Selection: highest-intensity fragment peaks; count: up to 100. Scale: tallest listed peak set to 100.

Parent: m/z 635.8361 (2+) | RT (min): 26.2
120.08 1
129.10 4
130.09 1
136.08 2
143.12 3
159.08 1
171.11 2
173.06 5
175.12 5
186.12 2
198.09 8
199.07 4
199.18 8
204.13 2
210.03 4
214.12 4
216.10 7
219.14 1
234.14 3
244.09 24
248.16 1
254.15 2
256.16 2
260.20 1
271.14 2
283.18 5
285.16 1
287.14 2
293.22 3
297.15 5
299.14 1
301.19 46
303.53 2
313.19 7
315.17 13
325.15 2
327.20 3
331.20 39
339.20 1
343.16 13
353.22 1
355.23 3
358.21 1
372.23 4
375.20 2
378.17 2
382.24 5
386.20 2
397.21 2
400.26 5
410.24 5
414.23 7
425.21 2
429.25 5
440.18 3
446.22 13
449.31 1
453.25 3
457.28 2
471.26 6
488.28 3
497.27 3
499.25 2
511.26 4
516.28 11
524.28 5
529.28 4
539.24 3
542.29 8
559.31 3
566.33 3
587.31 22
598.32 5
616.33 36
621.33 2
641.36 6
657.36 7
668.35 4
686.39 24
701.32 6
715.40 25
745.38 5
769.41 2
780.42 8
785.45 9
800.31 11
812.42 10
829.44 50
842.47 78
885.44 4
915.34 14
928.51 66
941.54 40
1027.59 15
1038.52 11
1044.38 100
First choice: N(deam)GAVVNVGIDPSK
Assignment confidence: confident, 98%
Mods: deamidation on N1 | Formula: C54H91N15O20 | Theoretical neutral mass: 1269.6565 Da | Mass error: +0.9 ppm | Cleavages seen: 10 of 12 | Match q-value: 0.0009 | Order not fixed by the main ion series: N1-G2, S12-K13
Fragment assignments: 129.10 y(1)-H2O, 130.09 y(1)-NH3, 173.06 b(2), 216.10 a(3), 234.14 y(2), 244.09 b(3), 271.14 NVG internal, 313.19 y(3)-H2O, 315.17 a(4), 325.15 b(4)-H2O, 327.20 GAVV internal, 331.20 y(3), 343.16 b(4), 446.22 y(4), 539.24 b(6)-NH3, 559.31 y(5), 598.32 y(6)-H2O, 616.33 y(6), 715.40 y(7), 812.42 y(8)-NH3, 829.44 y(8), 928.51 y(9), 1027.59 y(10)

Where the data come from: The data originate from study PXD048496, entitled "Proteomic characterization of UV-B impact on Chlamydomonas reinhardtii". The sample analysed here came from Chlamydomonas reinhardtii. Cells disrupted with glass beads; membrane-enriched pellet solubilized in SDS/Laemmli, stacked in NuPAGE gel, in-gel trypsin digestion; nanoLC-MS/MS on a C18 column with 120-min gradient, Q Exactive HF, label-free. Conditions of this sample: material: cells, membrane-enriched pellet; treatment: UV-B; time: 16 h; medium: High Salt Medium. Proteins were cut into peptides with trypsin. Instrument of acquisition: Q Exactive HF.